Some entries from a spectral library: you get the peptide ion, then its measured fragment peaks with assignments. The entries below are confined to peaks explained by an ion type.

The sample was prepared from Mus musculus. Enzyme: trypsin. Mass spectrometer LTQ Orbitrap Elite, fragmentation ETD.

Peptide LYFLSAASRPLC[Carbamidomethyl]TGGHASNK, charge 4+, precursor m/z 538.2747
131.094  159 <z1>, 245.136  366 <z2>, 294.182  197 <c2>, 332.169  329 <z3>, 403.205  336 <z4>
441.252  90 <c3>, 540.265  252 <z5>, 554.334  436 <c4>, 597.287  98 <z6>, 641.308  911 <z12(2+)>
654.317  91 <z7>, 674.328  261 <c19(3+)>, 674.665  380 <c19(3+) isotope>, 755.354  174 <z8>, 755.867  577 <z15(2+)>
777.908  161 <c14(2+)>, 799.386  461 <z16(2+)>, 806.421  242 <c15(2+)>, 806.924  272 <c15(2+) isotope>, 855.926  95 <z17(2+)>
870.472  730 <c8>, 874.951  291 <c16(2+)>, 875.449  349 <c16(2+) isotope>, 910.462  261 <c17(2+)>, 929.469  173 <z18(2+)>
929.963  290 <z18(2+) isotope>, 953.981  277 <c18(2+)>, 1011.000  544 <c19(2+)>, 1011.502  999 <c19(2+) isotope>, 1282.624  263 <z12+H>
1511.735  128 <z15+H>
Reliability: 98%

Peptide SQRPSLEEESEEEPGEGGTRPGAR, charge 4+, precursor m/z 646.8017
159.100  644 <z1>, 230.137  804 <z2>, 233.124  539 <c2>, 287.158  999 <z3>, 486.279  373 <c4>
540.314  209 <z5>, 573.308  498 <c5>, 584.283  437 <z12(2+)>, 648.804  549 <z13(2+)>, 686.391  549 <c6>
713.324  500 <z14(2+)>, 756.841  472 <z15(2+)>, 771.420  179 <y8>, 815.437  518 <c7>, 821.363  391 <z16(2+)>
885.883  362 <z17(2+)>, 900.466  513 <y9>, 944.473  305 <c8>, 950.408  510 <z18(2+)>, 972.912  165 <c18(2+)>
1006.956  326 <z19(2+)>, 1023.452  171 <c19(2+)>, 1050.460  218 <z20(2+)>, 1073.517  416 <c9>, 1150.029  782 <c21(2+)>
1160.553  426 <c10>, 1178.544  932 <c22(2+)>, 1214.062  666 <c23(2+)>, 1297.605  205 <z13+H>, 1418.644  319 <c12>
1513.688  190 <z15+H>, 1642.720  178 <z16+H>
Reliability: 99%

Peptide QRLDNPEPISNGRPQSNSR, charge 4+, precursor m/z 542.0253
146.093  136 <c1>, 159.100  515 <z1>, 246.132  370 <z2>, 302.193  478 <c2>, 360.176  787 <z3>
414.713  536 <z7(2+)>, 415.280  689 <c3>, 447.208  577 <z4>, 500.246  545 <z9(2+)>, 530.304  582 <c4>
543.766  280 <z10(2+)>, 575.265  409 <z5>, 576.276  105 <z5+H>, 584.315  112 <c10(2+)>, 669.844  319 <c12(2+)>
741.400  999 <c6>, 796.419  413 <c14(2+)>, 818.898  532 <z15(2+)>, 828.421  309 <z7>, 829.424  335 <z7+H>
860.448  563 <c15(2+)>, 876.413  536 <z16(2+)>, 903.964  528 <c16(2+)>, 904.463  797 <c16(2+) isotope>, 932.950  349 <z17(2+)>
933.450  451 <z17(2+) isotope>, 960.980  314 <c17(2+)>, 1000.493  214 <z9+H>, 1004.498  514 <c18(2+)>, 1005.001  780 <c18(2+) isotope>
1011.008  137 <z18(2+)>, 1011.507  248 <z18(2+) isotope>, 1167.610  345 <c10>, 1338.669  368 <c12>
Reliability: 99%

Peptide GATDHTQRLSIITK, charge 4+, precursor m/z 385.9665
232.142  375 <z2>, 247.140  708 <c3>, 345.226  317 <z3>, 362.167  699 <c4>, 407.767  264 <z7(2+)>
442.720  999 <c8(2+)>, 458.310  246 <z4>, 471.795  312 <z8(2+)>, 489.938  166 <z13(3+)>, 522.320  450 <z9(2+)>
542.777  182 <c10(2+)>, 545.341  227 <z5>, 590.849  810 <z10(2+)>, 599.314  379 <c11(2+)>, 600.269  274 <c6>
648.363  949 <z11(2+)>, 655.861  481 <c12(2+)>, 658.426  778 <z6>, 698.886  210 <z12(2+)>, 706.386  890 <c13(2+)>
728.331  367 <c7>, 734.407  119 <z13(2+)>, 815.538  127 <z7+H>, 884.437  121 <c8>, 942.588  121 <z8>
943.592  149 <z8+H>, 1044.638  148 <z9+H>, 1181.698  305 <z10+H>, 1296.724  323 <z11+H>, 1412.779  171 <y12>
Reliability: 99%

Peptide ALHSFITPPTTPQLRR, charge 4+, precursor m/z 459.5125
159.100  672 <z1>, 202.155  283 <c2>, 278.675  80 <z4(2+)>, 315.201  181 <z2>, 339.214  999 <c3>
377.725  509 <z6(2+)>, 426.246  338 <c4>, 428.288  332 <z3>, 541.800  84 <c10(2+)>, 545.636  64 <z14(3+)>
545.970  75 <z14(3+) isotope>, 556.347  91 <z4>, 573.314  445 <c5>, 575.826  566 <z10(2+)>, 583.325  72 <z15(3+)>
632.368  411 <z11(2+)>, 686.399  531 <c6>, 704.882  361 <c13(2+)>, 705.897  427 <z12(2+)>, 749.418  851 <z13(2+)>
749.919  864 <z13(2+) isotope>, 754.447  88 <z6>, 755.448  209 <z6+H>, 761.423  169 <c14(2+)>, 817.950  301 <z14(2+)>
839.475  750 <c15(2+)>, 981.559  43 <c9>, 1082.599  365 <c10>, 1151.649  188 <z10+H>, 1264.736  172 <z11+H>
1280.710  76 <c12>, 1281.714  80 <c12 isotope>, 1411.799  159 <z12+H>, 1498.838  304 <z13+H>, 1499.838  322 <z13+H isotope>
1677.950  59 <c15>
Reliability: 99%

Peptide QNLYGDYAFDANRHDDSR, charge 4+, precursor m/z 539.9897
146.092  139 <c1>, 159.100  779 <z1>, 246.133  178 <z2>, 260.135  999 <c2>, 361.159  687 <z3>
373.221  96 <c3>, 385.177  267 <z6(2+)>, 442.198  284 <z7(2+)>, 476.186  735 <z4>, 477.716  372 <z8(2+)>
535.230  842 <z9(2+)>, 593.305  566 <c5>, 613.245  416 <z5>, 644.281  132 <z11(2+)>, 725.817  162 <z12(2+)>
726.320  172 <z12(2+) isotope>, 773.356  405 <c13(2+)>, 773.857  486 <c13(2+) isotope>, 783.328  440 <z13(2+)>, 811.836  104 <z14(2+)>
812.345  135 <z14(2+) isotope>, 841.887  567 <c14(2+)>, 842.387  664 <c14(2+) isotope>, 893.370  96 <z15(2+)>, 899.399  597 <c15(2+)>
949.912  632 <z16(2+)>, 950.413  867 <z16(2+) isotope>, 955.433  125 <z8+H>, 956.911  122 <c16(2+)>, 957.413  244 <c16(2+) isotope>
1000.426  470 <c17(2+)>, 1000.932  690 <c17(2+) isotope>, 1006.937  128 <z17(2+)>, 1007.436  235 <z17(2+) isotope>, 1089.500  560 <c9>
1204.527  212 <c10>, 1275.564  167 <c11>, 1389.596  142 <c12>, 1566.655  166 <z13+H>, 1567.665  194 <z13+H isotope>
1899.830  244 <z16+H>
Reliability: 99%